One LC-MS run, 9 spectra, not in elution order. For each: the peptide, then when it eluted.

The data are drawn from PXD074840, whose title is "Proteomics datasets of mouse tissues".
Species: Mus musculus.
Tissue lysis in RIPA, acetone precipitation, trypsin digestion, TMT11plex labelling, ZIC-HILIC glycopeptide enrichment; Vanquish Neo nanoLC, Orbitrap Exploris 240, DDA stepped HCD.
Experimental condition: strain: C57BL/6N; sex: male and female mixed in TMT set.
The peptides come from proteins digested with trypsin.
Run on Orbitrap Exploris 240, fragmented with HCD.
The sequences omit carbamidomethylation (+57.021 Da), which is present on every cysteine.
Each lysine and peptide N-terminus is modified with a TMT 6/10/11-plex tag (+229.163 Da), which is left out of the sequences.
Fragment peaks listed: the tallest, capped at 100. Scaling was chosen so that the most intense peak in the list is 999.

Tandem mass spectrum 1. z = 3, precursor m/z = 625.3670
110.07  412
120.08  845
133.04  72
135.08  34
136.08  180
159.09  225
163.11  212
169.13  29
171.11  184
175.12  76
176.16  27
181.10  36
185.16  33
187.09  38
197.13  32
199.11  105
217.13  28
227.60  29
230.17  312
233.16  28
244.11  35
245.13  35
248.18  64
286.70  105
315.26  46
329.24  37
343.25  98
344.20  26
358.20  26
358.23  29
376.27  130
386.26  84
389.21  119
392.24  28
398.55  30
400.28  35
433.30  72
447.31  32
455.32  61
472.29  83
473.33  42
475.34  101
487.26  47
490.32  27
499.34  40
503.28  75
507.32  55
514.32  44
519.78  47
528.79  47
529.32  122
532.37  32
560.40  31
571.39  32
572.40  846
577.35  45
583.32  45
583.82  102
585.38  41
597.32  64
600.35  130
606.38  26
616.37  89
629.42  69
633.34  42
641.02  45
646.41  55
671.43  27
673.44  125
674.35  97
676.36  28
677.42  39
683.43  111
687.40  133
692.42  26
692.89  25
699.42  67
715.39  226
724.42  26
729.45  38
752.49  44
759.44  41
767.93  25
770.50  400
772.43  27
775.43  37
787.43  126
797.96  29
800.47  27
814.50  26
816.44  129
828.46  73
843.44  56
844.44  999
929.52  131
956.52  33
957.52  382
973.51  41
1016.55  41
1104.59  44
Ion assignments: y2 at 475.34, y3 at 572.40, y3++ at 286.70, y4 at 673.44, y5 at 770.50, b1 at 343.25, b2 at 472.29, b3 at 529.32, b4 at 715.39, b5 at 844.44, b6 at 957.52, b7 at 1104.59, y5-H2O at 752.49, y7-NH3++ at 507.32, y10-H2O++ at 692.89, a1 at 315.26, a4 at 687.40, a5 at 816.44, a6 at 929.52, int PT-CO at 171.11, int PT-H2O at 181.10, int PT at 199.11, int FP-CO at 217.13, int GW at 244.11, int FP at 245.13, int PK at 455.32, imm(F) at 120.08, imm(W) at 159.09, tag ion at 230.17
Top hit: LEGWELFPTPKV (prob. 0.99)
Retention time: 76.7 min

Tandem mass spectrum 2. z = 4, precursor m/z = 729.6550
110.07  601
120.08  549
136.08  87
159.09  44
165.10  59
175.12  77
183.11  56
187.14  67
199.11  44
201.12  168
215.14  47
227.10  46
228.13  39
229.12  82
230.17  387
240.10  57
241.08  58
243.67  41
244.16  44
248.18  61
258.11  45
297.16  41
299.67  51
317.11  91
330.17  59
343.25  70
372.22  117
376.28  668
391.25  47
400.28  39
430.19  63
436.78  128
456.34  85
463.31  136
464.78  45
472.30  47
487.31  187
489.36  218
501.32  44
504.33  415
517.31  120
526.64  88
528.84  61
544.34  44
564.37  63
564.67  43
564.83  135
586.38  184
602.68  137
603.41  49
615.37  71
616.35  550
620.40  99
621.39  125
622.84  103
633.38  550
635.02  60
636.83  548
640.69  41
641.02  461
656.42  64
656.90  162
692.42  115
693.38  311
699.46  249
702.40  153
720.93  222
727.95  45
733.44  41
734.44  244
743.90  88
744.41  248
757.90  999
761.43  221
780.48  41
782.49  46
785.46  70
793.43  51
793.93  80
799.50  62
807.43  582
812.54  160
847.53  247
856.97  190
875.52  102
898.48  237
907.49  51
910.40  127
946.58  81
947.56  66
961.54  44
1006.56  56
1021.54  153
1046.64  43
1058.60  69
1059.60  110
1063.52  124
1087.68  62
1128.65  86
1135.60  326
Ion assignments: y1 at 376.28, y2 at 504.33, y3 at 633.38, y4 at 761.43, b1 at 343.25, b2 at 456.34, b3 at 603.41, b6 at 875.52, b7 at 1006.56, b8 at 1135.60, b9++ at 636.83, b10++ at 693.38, b11++ at 757.90, b12++ at 807.43, b13++ at 856.97, b14++ at 907.49, b16++ at 1021.54, y2-NH3 at 487.31, y2-NH3++ at 244.16, y3-H2O at 615.37, y3-NH3 at 616.35, y4-NH3 at 744.41, y4-H2O++ at 372.22, b14-H2O++ at 898.48, a6 at 847.53, int VT-H2O at 183.11, int TL-CO at 187.14, int VT at 201.12, int TL at 215.14, int EV at 229.12, int QE-H2O at 240.10, int QE at 258.11, int TLD at 330.17, imm(H) at 110.07, imm(F) at 120.08, tag ion at 230.17
Top hit: ILFTGNMEHLEVVTLDIQEQK (prob. 0.99)
Retention time: 74.0 min

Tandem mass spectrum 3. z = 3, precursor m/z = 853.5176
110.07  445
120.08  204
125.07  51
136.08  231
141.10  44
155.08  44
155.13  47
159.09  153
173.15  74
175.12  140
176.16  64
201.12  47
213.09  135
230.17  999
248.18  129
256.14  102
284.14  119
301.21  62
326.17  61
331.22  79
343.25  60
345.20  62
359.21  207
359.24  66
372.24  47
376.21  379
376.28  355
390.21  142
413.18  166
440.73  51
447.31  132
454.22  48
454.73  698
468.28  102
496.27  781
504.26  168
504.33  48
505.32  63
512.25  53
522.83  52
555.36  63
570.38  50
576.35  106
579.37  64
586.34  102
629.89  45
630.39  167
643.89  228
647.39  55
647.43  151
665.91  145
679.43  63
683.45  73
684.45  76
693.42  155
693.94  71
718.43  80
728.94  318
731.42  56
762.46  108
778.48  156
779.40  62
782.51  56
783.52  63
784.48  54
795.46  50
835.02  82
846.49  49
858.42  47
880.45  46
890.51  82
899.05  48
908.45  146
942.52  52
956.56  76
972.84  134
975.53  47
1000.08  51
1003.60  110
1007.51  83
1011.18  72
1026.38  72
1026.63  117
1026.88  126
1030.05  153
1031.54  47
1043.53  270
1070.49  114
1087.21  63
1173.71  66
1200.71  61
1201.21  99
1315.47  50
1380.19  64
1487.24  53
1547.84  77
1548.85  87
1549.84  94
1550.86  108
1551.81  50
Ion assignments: y1 at 376.28, y2 at 447.31, y4 at 647.43, y5 at 762.46, y6 at 890.51, y7 at 1003.60, y9 at 1173.71, b1 at 301.21, b2 at 372.24, b4 at 586.34, b6++ at 522.83, b7++ at 579.37, b8++ at 643.89, b9++ at 693.42, b10++ at 728.94, b11++ at 778.48, b12++ at 835.02, b13++ at 899.05, b14++ at 956.56, b15++ at 1000.08, b6-H2O at 1026.63, tag ion at 230.17
Top hit: AAVDTKLEVAVLQDSIAK (prob. 0.99)
Looks chimeric with: EHPWEVMPDLYFYRDPEEIEKEEQAAAEK (5+), giving b2 at 496.27, y2 at 505.32, y3 at 576.35, y4 at 647.39, y5 at 718.43, y6 at 846.49, b5 at 908.45, y7 at 975.53, b6 at 1007.51
Retention time: 64.7 min

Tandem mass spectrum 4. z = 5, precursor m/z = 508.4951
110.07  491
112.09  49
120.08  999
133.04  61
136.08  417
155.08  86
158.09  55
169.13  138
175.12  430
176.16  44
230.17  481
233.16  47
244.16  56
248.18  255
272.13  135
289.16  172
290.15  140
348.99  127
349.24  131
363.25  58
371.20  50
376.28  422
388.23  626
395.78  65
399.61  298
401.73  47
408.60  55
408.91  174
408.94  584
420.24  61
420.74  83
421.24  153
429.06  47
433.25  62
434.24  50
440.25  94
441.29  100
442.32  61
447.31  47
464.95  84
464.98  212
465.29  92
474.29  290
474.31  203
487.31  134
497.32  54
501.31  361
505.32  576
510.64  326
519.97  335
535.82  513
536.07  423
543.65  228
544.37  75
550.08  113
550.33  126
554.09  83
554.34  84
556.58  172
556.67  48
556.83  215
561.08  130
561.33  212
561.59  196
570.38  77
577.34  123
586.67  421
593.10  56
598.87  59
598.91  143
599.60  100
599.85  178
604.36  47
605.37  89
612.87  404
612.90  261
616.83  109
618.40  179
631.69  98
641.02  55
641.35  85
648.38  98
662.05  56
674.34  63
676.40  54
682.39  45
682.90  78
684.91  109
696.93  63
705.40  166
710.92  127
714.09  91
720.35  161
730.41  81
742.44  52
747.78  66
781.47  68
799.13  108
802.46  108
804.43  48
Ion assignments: y1 at 376.28, y2 at 505.32, y3 at 618.40, y4 at 781.47, b2 at 442.32, b3 at 570.38, b4 at 730.41, b5++ at 434.24, b6++ at 612.87, b6+++ at 408.91, b8++ at 710.92, b8+++ at 474.29, b9+++ at 519.97, b10+++ at 543.65, b11+++ at 586.67, b12+++ at 641.02, y2-H2O at 487.31, y2-H2O++ at 244.16, imm(H) at 110.07, imm(C(cam)) at 133.04, imm(Y) at 136.08, tag ion at 230.17, b12+++ isotope at 641.35
Top hit: VLQCHKPVHAEYLEK (prob. 0.99)
Retention time: 37.6 min

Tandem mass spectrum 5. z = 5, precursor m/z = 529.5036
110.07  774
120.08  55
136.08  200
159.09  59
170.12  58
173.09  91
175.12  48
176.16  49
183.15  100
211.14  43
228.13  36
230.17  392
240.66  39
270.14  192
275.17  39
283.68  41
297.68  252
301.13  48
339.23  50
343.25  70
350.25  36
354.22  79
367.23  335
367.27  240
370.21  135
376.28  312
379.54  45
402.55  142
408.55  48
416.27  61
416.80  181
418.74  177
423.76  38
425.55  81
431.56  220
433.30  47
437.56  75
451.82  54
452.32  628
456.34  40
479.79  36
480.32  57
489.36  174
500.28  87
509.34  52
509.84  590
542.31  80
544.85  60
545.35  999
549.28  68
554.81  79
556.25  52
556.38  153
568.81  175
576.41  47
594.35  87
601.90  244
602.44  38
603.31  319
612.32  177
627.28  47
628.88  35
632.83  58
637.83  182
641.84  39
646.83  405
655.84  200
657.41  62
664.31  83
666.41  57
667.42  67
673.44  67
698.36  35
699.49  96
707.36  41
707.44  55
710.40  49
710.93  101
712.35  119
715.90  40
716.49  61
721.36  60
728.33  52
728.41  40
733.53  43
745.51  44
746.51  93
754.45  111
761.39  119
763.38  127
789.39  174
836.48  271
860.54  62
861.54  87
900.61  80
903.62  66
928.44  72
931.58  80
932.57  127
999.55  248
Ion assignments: y1 at 376.28, y2 at 733.53, y2++ at 367.27, y3++ at 416.80, y4++ at 452.32, y5++ at 509.84, y6++ at 545.35, y7++ at 601.90, y8++ at 667.42, y9++ at 710.93, y10++ at 754.45, b1 at 367.23, b2++ at 240.66, b3 at 594.35, b3++ at 297.68, b4 at 707.44, b4++ at 354.22, b5 at 836.48, b5++ at 418.74, b6 at 999.55, b6++ at 500.28, b7++ at 568.81, b7+++ at 379.54, b8++ at 612.32, b8+++ at 408.55, b9++ at 655.84, b9+++ at 437.56, b10++ at 721.36, b8-H2O++ at 603.31, b9-H2O++ at 646.83, b10-H2O++ at 712.35, a1 at 339.23, int LN at 228.13, int YH at 301.13, imm(H) at 110.07, imm(Y) at 136.08, tag ion at 230.17
Top hit: HLNLEYHSSMIADAVKK (prob. 0.99)
Retention time: 47.2 min

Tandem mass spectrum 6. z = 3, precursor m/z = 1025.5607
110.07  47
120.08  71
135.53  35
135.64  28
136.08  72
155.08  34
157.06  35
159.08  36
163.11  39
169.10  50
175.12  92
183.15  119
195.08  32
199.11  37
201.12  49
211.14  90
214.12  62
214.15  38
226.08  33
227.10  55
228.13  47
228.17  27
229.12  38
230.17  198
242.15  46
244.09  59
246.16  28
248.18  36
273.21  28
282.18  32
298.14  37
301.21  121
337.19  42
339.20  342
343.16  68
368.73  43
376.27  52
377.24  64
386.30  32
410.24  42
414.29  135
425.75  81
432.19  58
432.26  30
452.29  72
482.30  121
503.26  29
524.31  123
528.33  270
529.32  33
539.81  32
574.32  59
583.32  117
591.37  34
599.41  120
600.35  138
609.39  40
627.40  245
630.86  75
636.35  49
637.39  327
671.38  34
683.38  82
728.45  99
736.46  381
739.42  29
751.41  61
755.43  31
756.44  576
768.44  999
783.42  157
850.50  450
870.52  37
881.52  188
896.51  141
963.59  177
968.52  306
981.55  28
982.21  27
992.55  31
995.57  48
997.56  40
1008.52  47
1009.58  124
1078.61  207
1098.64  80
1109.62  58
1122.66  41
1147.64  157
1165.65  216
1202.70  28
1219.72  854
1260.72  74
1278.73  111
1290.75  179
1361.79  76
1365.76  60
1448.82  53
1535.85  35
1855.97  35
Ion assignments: y1 at 175.12, y2 at 246.16, y4 at 432.26, y6 at 600.35, y7 at 671.38, y8 at 768.44, y9 at 881.52, y10 at 1009.58, y11 at 1122.66, y12 at 1219.72, y13 at 1290.75, y14 at 1361.79, y15 at 1448.82, y16 at 1535.85, b1 at 377.24, b2 at 524.31, b3 at 637.39, b4 at 736.46, b5 at 850.50, b6 at 963.59, b7 at 1078.61, b8 at 1165.65, b9 at 1278.73, b10 at 1365.76, b16 at 1855.97, y6-NH3 at 583.32, y8-NH3 at 751.41, y10-NH3 at 992.55, y12-NH3 at 1202.70, b8-H2O at 1147.64, b9-H2O at 1260.72, a3 at 609.39, int SA at 159.08, int AP at 169.10, int PI-CO at 183.15, int SL at 201.12, int PI at 211.14, int VN at 214.12, int IQ-CO at 214.15, int NI at 228.13, int ID at 229.12, int IQ at 242.15, int API at 282.18, int PAPA at 337.19, int PIQ at 339.20, int NID at 343.16, int APIQ at 410.24, int PIQI at 452.29, imm(F) at 120.08, tag ion at 230.17
Top hit: FFIVNIDSLSSSSSAAPIQIPAPASVAR (prob. 0.99)
Retention time: 81.1 min

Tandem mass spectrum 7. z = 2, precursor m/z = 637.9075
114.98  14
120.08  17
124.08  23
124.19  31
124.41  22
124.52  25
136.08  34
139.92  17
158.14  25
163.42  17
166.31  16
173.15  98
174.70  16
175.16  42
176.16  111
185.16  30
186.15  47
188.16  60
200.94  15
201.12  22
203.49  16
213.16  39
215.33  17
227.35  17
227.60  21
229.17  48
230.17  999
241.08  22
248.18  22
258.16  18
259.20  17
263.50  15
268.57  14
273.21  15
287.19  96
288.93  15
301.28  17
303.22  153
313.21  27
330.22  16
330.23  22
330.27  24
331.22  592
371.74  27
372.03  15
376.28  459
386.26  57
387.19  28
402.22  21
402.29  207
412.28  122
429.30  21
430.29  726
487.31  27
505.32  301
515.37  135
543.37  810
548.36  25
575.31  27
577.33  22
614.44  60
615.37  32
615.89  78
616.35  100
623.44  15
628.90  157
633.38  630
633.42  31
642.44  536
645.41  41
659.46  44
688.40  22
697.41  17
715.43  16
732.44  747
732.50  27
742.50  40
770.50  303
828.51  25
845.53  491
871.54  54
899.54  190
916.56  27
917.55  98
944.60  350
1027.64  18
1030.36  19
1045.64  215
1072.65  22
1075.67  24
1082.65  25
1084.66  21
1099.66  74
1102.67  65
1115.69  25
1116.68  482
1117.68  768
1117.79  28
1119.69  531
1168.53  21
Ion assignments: y1 at 376.28, y2 at 505.32, y3 at 633.38, y4 at 732.44, y5 at 845.53, y6 at 944.60, b1 at 331.22, b2 at 430.29, b3 at 543.37, b4 at 642.44, b5 at 770.50, b6 at 899.54, y2-H2O at 487.31, y3-H2O at 615.37, y3-NH3 at 616.35, y5-NH3 at 828.51, b2-H2O at 412.28, a1 at 303.22, a2 at 402.29, a3 at 515.37, a4 at 614.44, a5 at 742.50, a6 at 871.54, precursor-H2O++ at 628.90, int VI-CO at 185.16, int VI at 213.16, tag ion at 230.17
Top hit: TVIVQEK (prob. 0.99)
Retention time: 35.7 min

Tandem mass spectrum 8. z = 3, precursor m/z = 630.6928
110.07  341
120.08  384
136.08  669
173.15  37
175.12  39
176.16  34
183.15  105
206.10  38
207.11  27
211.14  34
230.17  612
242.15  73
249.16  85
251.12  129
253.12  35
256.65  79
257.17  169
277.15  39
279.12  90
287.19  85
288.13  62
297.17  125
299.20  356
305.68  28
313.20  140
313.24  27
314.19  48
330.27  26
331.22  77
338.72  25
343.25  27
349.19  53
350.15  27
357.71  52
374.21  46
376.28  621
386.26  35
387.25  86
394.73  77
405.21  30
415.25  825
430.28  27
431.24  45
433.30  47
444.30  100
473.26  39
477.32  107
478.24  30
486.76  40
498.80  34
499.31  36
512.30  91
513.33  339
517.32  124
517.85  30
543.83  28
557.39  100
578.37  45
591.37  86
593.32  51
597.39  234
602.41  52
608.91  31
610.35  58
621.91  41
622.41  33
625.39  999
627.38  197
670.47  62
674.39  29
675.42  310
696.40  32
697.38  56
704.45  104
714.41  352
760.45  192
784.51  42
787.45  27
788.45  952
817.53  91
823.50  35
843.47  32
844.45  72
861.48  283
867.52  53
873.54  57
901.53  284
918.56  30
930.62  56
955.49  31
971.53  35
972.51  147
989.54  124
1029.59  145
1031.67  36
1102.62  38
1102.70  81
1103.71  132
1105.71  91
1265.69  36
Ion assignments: y1 at 376.28, y2 at 513.33, y2++ at 257.17, y3 at 627.38, y3++ at 314.19, y4 at 714.41, y4++ at 357.71, y5 at 861.48, y5++ at 431.24, y6 at 989.54, y7 at 1102.62, y8 at 1265.69, b1 at 287.19, b2 at 415.25, b3 at 512.30, b4 at 625.39, b5 at 788.45, b6 at 901.53, b7 at 1029.59, y3-NH3 at 610.35, y3-NH3++ at 305.68, y4-H2O at 696.40, y4-NH3 at 697.38, y4-NH3++ at 349.19, y5-H2O at 843.47, y5-NH3 at 844.45, y6-H2O at 971.53, y6-NH3 at 972.51, y6-NH3++ at 486.76, a2 at 387.25, a4 at 597.39, a5 at 760.45, a6 at 873.54, int PI-CO at 183.15, int PI at 211.14, int IQ at 242.15, int IY-CO at 249.16, int IY at 277.15, int PIY at 374.21, int YIQ at 405.21, imm(H) at 110.07, imm(F) at 120.08, imm(Y) at 136.08, tag ion at 230.17
Top hit: GQPIYIQFSNHK (prob. 0.99)
Retention time: 46.5 min

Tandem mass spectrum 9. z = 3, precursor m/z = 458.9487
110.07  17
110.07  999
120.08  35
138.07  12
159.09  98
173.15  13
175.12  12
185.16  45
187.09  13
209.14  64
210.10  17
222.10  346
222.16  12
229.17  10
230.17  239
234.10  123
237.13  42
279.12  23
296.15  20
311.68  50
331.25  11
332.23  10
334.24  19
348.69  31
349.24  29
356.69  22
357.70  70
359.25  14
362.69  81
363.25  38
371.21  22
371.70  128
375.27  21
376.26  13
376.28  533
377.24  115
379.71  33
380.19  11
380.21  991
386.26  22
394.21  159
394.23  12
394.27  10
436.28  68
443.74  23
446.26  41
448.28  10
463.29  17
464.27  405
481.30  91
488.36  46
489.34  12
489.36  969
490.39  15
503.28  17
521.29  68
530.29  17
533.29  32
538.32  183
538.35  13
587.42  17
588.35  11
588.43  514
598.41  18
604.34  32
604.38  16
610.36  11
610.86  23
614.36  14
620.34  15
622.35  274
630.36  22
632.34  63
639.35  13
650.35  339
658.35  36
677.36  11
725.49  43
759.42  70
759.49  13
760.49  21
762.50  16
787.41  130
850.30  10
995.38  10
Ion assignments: y1 at 376.28, y2 at 489.36, y3 at 588.43, y4 at 725.49, y4++ at 363.25, b1 at 377.24, b2 at 464.27, b3 at 650.35, b4 at 787.41, b4++ at 394.21, b5++ at 443.74, y1-NH3 at 359.25, b2-H2O at 446.26, b3-H2O at 632.34, a1 at 349.24, a2 at 436.28, a3 at 622.35, a4 at 759.42, int HV-CO at 209.14, int HV at 237.13, imm(H) at 110.07, imm(F) at 120.08, imm(W) at 159.09, tag ion at 230.17
Top hit: FSWHVIK (prob. 0.99)
Retention time: 52.8 min